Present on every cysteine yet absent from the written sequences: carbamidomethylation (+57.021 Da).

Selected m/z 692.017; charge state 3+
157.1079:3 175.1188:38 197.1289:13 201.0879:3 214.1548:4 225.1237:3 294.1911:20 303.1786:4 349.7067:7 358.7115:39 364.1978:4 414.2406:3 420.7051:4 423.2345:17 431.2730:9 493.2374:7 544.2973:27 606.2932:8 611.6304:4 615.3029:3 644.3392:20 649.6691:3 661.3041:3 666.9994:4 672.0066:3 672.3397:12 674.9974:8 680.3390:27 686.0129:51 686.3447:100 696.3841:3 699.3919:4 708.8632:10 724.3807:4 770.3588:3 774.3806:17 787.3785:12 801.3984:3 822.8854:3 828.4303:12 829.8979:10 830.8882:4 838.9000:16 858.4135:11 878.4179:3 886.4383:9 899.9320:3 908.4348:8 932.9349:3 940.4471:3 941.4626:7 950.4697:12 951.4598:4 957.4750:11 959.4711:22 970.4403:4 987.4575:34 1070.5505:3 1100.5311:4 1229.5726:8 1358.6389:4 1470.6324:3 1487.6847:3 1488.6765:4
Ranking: none found
Neutral mass: 2073.029 Da

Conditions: Sample source (organism): Dreissena polymorpha. Peptides were generated by digestion with trypsin. Instrument for these spectra: Q Exactive HF.